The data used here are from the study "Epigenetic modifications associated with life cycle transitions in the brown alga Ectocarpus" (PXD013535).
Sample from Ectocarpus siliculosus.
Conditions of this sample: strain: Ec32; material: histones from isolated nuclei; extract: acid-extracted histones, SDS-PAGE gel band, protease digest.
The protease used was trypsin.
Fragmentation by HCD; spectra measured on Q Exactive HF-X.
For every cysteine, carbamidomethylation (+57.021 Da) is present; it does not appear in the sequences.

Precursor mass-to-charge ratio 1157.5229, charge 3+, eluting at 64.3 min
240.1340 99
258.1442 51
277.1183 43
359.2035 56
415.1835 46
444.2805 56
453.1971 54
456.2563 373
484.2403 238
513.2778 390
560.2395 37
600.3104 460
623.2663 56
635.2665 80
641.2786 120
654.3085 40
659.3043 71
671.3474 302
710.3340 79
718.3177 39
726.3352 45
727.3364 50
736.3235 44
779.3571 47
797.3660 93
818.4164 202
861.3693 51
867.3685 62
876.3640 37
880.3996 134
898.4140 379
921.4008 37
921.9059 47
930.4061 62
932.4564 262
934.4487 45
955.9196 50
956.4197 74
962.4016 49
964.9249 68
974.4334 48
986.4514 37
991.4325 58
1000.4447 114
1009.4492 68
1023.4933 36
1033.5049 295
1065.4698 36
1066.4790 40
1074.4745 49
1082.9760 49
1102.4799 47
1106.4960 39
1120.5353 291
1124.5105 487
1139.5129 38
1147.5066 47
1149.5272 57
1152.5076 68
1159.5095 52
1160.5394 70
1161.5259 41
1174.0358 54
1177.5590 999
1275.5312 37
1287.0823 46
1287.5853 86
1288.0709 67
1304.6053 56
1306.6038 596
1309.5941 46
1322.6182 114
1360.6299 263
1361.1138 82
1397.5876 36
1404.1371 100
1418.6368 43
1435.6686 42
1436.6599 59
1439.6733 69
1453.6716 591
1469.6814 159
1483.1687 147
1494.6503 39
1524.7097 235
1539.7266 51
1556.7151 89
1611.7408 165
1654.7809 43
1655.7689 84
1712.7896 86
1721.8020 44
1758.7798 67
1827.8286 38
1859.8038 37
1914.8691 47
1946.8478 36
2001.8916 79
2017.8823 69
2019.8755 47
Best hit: KEPEPESTPEPTFSSDTSAFEGSTNFASGPPSR
Confidence: 0.99
Modifications: none | Formula: C149H220N38O58 | Calculated monoisotopic mass: 3469.5434 Da | Intensity explained: 79% | Backbone bonds with an ion: 25 of 32 | Protein match: Mitochondrial import inner membrane translocase subunit (Tim13, D7FHL9) | Location: 8-40 | Precursor neutral mass: 3469.547 Da
Ions assigned: b2-H2O 240.1340; b2 258.1442; FE internal 277.1183; y3 359.2035; PEST internal 415.1835; EPEP internal 453.1971; y4 456.2563; b4 484.2403; y5 513.2778; y6 600.3104; PTFSSD internal 635.2665; PEPEST internal 641.2786; PEPTFS internal 659.3043; y7 671.3474; b6 710.3340; b13-H2O++ 726.3352; y14++ 727.3364; b7-H2O 779.3571; b7 797.3660; y8 818.4164; b8-H2O 880.3996; b8 898.4140; b17-H2O++ 921.4008; b17-NH3++ 921.9059; b17++ 930.4061; y9 932.4564; b18-H2O++ 964.9249; b19-H2O++ 1000.4447; b19++ 1009.4492; y10 1033.5049; b20-NH3++ 1074.4745; b20++ 1082.9760; b10-H2O 1106.4960; y11 1120.5353; b10 1124.5105; b21++ 1147.5066; y12-NH3 1160.5394; y23++ 1174.0358; y12 1177.5590; y25++ 1287.0823; y25++ 13C 1287.5853; b12-H2O 1304.6053; y13 1306.6038; b12 1322.6182; y14-H2O 1435.6686; y14-NH3 1436.6599; y14 1453.6716; b13 1469.6814; y15 1524.7097; b14 1556.7151; y16 1611.7408; y17 1712.7896; b16 1758.7798; y18 1827.8286; b17 1859.8038; y19 1914.8691; b18 1946.8478; y20 2001.8916; b19 2017.8823